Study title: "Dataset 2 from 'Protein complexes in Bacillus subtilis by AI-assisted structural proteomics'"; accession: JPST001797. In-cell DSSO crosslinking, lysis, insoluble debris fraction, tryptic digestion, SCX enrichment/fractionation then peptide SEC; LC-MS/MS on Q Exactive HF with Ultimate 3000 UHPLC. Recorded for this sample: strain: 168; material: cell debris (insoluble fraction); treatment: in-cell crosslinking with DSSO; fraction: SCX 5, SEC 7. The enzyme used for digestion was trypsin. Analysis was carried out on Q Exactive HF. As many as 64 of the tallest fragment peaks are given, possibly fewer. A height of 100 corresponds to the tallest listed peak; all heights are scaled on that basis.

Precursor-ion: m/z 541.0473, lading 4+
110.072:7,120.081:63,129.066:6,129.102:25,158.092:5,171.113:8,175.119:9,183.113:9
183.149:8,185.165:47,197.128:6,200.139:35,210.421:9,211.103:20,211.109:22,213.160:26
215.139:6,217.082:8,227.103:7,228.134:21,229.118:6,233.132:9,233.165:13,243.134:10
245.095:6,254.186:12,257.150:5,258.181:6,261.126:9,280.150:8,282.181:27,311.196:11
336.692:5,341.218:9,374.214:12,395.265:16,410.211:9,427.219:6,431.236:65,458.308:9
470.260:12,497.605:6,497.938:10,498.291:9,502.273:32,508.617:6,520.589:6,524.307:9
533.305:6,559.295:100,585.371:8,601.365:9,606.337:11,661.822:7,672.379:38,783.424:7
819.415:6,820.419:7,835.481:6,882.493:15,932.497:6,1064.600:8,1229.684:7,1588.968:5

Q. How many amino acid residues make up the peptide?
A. Length: 21 residues.

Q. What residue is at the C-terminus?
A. R (arginine).

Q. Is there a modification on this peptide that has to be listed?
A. Yes, it carries oxidation on M13.

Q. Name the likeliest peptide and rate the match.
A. VLDKPISELSFLM[Oxidation]IGAGGAAR, very strong, 99%

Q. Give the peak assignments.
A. 120.081 imm. F; 129.066 internal GA; 158.092 y1-NH3; 171.113 internal IG; 175.119 y1; 185.165 a2; 213.160 b2; 215.139 internal EL-CO; 217.082 internal SE; 229.118 internal LD; 233.132 internal LM[Oxidation]-CO; 243.134 internal EL; 261.126 internal LM[Oxidation]; 280.150 y7^2; 336.692 y8^2; 374.214 y4; 410.211 y9^2; 427.219 internal PISE; 431.236 y5; 498.291 b9^2; 502.273 y6; 559.295 y7; 606.337 b11-H2O^2; 672.379 y8; 819.415 y9; 882.493 b8; 932.497 y10; 1064.600 b10-H2O; 1229.684 b11

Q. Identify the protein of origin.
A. Shikimate dehydrogenase (NADP(+)) (aroE, P54374), residues 113 to 133.